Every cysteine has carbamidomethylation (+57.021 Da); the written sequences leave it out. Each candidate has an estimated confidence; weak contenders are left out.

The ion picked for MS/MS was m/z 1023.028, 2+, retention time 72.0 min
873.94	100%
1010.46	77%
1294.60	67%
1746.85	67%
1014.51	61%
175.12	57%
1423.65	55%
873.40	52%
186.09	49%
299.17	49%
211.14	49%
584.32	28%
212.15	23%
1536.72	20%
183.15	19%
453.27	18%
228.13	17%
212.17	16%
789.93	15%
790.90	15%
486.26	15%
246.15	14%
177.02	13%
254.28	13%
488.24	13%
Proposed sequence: QGIPLIEGNIHSSDVFYR [very strong, 99%]
Modifications: none
Intensity explained: 85%
Measured neutral mass: 2044.041 Da
Order not fixed by the main ion series: Q1-G2, P4-L5, G8-I10, S12-D14, V15-Y17
Fragment annotation: 175.12 y1; 183.15 internal IP-CO; 186.09 b2; 211.14 internal IP; 228.13 internal NI; 299.17 b3; 453.27 internal PLIE; 584.32 y4; 873.40 y7; 873.94 y15++; 1010.46 y8; 1014.51 prec-NH3++; 1294.60 y11; 1423.65 y12; 1536.72 y13; 1746.85 y15

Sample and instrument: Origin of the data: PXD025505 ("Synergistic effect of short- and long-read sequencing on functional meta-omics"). Experimental condition: organism: human gut metagenome; material: feces; clinical group: healthy; extract: protein fraction from sequential DNA/RNA/protein extraction, in-gel tryptic digest. Proteolytic enzyme: trypsin. Recorded on Q Exactive HF.